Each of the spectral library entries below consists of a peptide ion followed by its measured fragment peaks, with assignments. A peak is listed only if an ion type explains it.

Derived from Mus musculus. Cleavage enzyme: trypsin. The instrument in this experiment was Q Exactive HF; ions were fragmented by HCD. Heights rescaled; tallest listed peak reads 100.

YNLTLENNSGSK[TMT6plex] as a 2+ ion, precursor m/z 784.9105
- '136.076' '79.2' (immonium Y)
- '187.144' '17.8' (internal-LT-CO)
- '197.128' '9.0' (internal-LT-H2O)
- '200.139' '5.7' (internal-NL-CO)
- '215.139' '19.4' (internal-LT)
- '228.134' '10.6' (internal-NL)
- '230.170' '52.6' (whole tag)
- '243.134' '5.3' (internal-LE)
- '250.119' '12.4' (a2)
- '261.087' '18.3' (b2-NH3)
- '278.114' '100.0' (b2)
- '311.171' '19.1' (internal-NLT-H2O)
- '329.182' '6.3' (internal-NLT)
- '339.166' '2.9' (internal-LEN-H2O)
- '344.181' '2.9' (internal-TLE)
- '357.177' '3.5' (internal-LEN)
- '373.187' '3.1' (b3-H2O)
- '374.171' '3.6' (b3-NH3)
- '376.276' '36.6' (y1)
- '391.197' '12.2' (b3)
- '463.308' '24.5' (y2)
- '474.235' '12.8' (b4-H2O)
- '475.218' '5.8' (b4-NH3)
- '492.245' '6.1' (b4)
- '520.329' '44.7' (y3)
- '589.350' '4.7' (y4-H2O)
- '607.361' '45.7' (y4)
- '704.378' '9.6' (y5-NH3)
- '721.404' '25.9' (y5)
- '818.421' '13.4' (y6-NH3)
- '835.447' '38.1' (y6)
- '946.478' '9.1' (y7-H2O)
- '947.464' '13.0' (y7-NH3)
- '964.490' '31.4' (y7)
- '1060.546' '5.8' (y8-NH3)
- '1077.574' '18.4' (y8)
- '1160.606' '2.8' (y9-H2O)
- '1161.594' '5.3' (y9-NH3)
- '1178.622' '12.7' (y9)
Confidence: 99%

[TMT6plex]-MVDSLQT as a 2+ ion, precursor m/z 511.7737
- '101.071' '15.5' (immonium Q)
- '102.055' '5.0' (y1-H2O)
- '120.066' '13.8' (y1)
- '173.129' '2.2' (internal-SL-CO)
- '201.123' '5.2' (internal-SL)
- '230.114' '19.4' (y2-H2O)
- '230.170' '27.9' (whole tag)
- '231.097' '11.7' (y2-NH3)
- '248.124' '1.7' (y2)
- '333.215' '8.0' (a1)
- '361.210' '22.1' (b1)
- '432.284' '3.4' (a2)
- '460.279' '16.8' (b2)
- '575.306' '100.0' (b3)
- '634.343' '15.6' (a4)
- '644.328' '27.5' (b4-H2O)
- '662.338' '74.7' (b4)
- '747.427' '11.7' (a5)
- '757.410' '2.2' (b5-H2O)
- '775.421' '5.7' (b5)
Confidence: 95%

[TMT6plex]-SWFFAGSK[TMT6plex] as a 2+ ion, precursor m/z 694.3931
- '120.081' '7.8' (immonium F)
- '159.092' '6.4' (immonium W)
- '230.170' '100.0' (whole tag)
- '289.207' '14.6' (a1)
- '317.202' '40.9' (b1)
- '334.155' '2.9' (internal-WF)
- '376.276' '35.0' (y1)
- '463.308' '9.5' (y2)
- '475.286' '17.2' (a2)
- '485.271' '4.5' (b2-H2O)
- '503.282' '28.3' (b2)
- '520.330' '26.7' (y3)
- '591.367' '25.8' (y4)
- '622.355' '16.5' (a3)
- '650.350' '28.3' (b3)
- '738.435' '22.0' (y5)
- '769.424' '11.4' (a4)
- '797.419' '19.3' (b4)
- '868.456' '9.9' (b5)
- '885.504' '15.6' (y6)
- '925.477' '5.8' (b6)
- '1012.510' '3.6' (b7)
- '1071.583' '6.3' (y7)
Confidence: 99%